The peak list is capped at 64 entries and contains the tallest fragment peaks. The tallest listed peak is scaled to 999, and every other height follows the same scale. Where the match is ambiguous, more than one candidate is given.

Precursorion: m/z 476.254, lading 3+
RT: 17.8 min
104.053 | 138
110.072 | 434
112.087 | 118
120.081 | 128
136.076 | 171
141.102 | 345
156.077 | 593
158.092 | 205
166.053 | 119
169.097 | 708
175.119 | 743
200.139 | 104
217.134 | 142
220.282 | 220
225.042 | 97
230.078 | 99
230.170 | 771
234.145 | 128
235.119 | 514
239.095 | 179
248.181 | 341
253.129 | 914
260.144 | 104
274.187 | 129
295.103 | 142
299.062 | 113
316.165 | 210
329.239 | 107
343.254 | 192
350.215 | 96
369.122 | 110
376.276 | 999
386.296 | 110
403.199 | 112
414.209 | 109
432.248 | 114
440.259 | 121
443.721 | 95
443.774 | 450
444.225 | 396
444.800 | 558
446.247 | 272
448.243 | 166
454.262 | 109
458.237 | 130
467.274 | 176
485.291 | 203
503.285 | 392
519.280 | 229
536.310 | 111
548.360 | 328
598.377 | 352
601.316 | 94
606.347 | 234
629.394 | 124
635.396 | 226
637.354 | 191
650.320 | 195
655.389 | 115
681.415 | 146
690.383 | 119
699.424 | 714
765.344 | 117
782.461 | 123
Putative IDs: {"[+229.1629]-M[+15.9949]AAMDNATK[+229.1629]": "70%", "[+229.1629]-MAAM[+15.9949]DNATK[+229.1629]": "15%"}
The site of the modification is ambiguous.
Species: Oceanidesulfovibrio marinus
Ion assignments, assuming the first: immonium M at 104.053 | whole tag at 230.170 | y(1)+ at 376.276 | b(2)+ at 448.243 | b(3)+ at 519.280 | y(3)+ at 548.360 | b(4)+ at 650.320 | b(5)+ at 765.344

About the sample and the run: The sample was taken from Oceanidesulfovibrio marinus. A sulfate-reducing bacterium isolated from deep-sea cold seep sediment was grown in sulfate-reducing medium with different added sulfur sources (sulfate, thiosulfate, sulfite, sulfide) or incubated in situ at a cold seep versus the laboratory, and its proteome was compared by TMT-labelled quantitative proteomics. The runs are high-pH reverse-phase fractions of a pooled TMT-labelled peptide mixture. Recorded for this sample: run type: fraction series; strain: CS1; material: cells. The protein sample was treated with trypsin for digestion. For these measurements the instrument was Q Exactive Plus and fragmentation was done by HCD.